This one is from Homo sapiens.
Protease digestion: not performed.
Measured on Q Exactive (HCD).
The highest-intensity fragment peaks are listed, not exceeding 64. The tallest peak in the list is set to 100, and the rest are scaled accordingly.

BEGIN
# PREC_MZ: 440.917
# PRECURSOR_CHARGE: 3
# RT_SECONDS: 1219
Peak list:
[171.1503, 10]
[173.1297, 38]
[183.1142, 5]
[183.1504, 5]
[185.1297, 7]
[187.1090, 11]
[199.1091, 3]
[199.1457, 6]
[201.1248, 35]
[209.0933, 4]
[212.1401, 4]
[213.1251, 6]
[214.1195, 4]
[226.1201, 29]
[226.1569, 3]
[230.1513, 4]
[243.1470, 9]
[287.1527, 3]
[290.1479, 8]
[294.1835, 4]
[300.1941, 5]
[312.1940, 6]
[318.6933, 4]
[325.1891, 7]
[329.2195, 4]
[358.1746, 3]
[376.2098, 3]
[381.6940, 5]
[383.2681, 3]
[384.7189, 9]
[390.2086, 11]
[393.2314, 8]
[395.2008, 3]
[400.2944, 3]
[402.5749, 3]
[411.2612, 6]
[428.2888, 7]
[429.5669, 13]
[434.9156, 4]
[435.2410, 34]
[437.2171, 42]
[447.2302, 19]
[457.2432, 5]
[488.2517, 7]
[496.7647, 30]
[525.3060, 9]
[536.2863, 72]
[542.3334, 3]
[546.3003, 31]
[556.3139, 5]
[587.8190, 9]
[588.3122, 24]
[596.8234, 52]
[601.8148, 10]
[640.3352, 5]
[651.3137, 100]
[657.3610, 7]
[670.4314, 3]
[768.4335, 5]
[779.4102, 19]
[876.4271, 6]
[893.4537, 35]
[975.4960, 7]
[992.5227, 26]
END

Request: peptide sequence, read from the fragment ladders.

Neutral mass 1319.729 Da (precursor m/z 440.917, 3+).

y-ion ladder, read starting at the C-terminus, from H2O plus a proton (19.018):
y2 290.1479: +271.1301 = perhaps D + R (order unknown)
y3 437.2171: +147.0692 = F
y4 536.2863: +99.0692 = V
y5 651.3137: +115.0274 = D
y6 779.4102: +128.0965 = K
y7 893.4537: +114.0435 = N
y8 992.5227: +99.0690 = V
MH+ minus the last y ion: 328.21 = a gap that this step does not resolve

Series: b; read from: N-terminus; start: a proton (1.007):
b2 230.1513: +229.1440 = perhaps K + T (order unknown)
b3 329.2195: +99.0682 = V
b4 428.2888: +99.0693 = V
b5 542.3334: +114.0446 = N
b6 670.4314: +128.0980 = K

Combined: {229.1440}VVNKDVF{271.1301}. These steps give only the mass of each gap.

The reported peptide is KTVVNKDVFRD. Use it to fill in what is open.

229.1440: KT, 229.143 by calculation
271.1301: RD, 271.128 by calculation
Total: 1319.720 Da calculated, 1319.729 Da from the precursor.

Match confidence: near certain, 99%
Assigned peaks: 171.1503: internal VV-CO, 173.1297: internal TV-CO, 183.1142: internal TV-H2O, 199.1457: internal VV, 201.1248: internal TV, 212.1401: b2-H2O, 213.1251: b2-NH3, 214.1195: internal VN, 230.1513: b2, 243.1470: internal NK, 290.1479: y2, 300.1941: internal TVV, 312.1940: b3-NH3, 329.2195: b3, 358.1746: internal NKD, 381.6940: y6-NH3++, 384.7189: b7-NH3++, 390.2086: y6++, 393.2314: b7++, 400.2944: a4, 411.2612: b4-NH3, 428.2888: b4, 434.9156: p-H2O+++, 435.2410: p-NH3+++, 437.2171: y3, 447.2302: y7++, 457.2432: internal VNKD, 488.2517: y8-NH3++, 496.7647: y8++, 525.3060: b5-NH3, 536.2863: y4, 542.3334: b5, 546.3003: y9++, 587.8190: y10-H2O++, 588.3122: y10-NH3++, 596.8234: y10++, 651.3137: y5, 670.4314: b6, 768.4335: b7-NH3, 779.4102: y6, 876.4271: y7-NH3, 893.4537: y7, 975.4960: y8-NH3, 992.5227: y8